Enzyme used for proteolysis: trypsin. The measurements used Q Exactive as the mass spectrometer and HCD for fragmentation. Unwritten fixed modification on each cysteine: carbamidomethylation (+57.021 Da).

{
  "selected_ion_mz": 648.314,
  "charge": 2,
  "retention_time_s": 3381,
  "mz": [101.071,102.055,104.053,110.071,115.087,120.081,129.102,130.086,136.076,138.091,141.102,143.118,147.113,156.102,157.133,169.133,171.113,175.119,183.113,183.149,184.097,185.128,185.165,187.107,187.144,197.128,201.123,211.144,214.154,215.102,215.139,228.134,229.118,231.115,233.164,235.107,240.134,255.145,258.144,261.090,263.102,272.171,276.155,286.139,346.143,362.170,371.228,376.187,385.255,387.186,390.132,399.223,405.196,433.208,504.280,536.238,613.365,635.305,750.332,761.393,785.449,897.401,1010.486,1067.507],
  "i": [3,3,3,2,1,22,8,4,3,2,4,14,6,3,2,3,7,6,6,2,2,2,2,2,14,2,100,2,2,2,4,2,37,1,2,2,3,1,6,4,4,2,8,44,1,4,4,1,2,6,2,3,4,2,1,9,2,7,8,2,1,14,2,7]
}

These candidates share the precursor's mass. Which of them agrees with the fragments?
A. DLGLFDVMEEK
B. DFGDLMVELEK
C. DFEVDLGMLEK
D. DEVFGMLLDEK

A; DLGLFDVMEEK. Counting the matched b and y ions gives 12 for A, 3 for B, 3 for C and 2 for D.

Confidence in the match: 99%
Peak annotations: immonium E (102.055); immonium M (104.053); immonium F (120.081); y1-18 (129.102); y1-17 (130.086); int(LG-28) (143.118); y1 (147.113); int(LG) (171.113); int(DV-28) (187.107); a2 (201.123); int(DV) (215.102); b2 (229.118); int(VM) (231.115); int(FD-28) (235.107); a3 (258.144); int(ME) (261.090); int(FD) (263.102); y2 (276.155); b3 (286.139); int(DVM) (346.143); int(FDV) (362.170); a4 (371.228); int(LFD) (376.187); y3-18 (387.186); int(MEE) (390.132); b4 (399.223); y3 (405.196); int(GLFD) (433.208); y4 (536.238); y5 (635.305); y6 (750.332); y7 (897.401); y8 (1010.486); y9 (1067.507)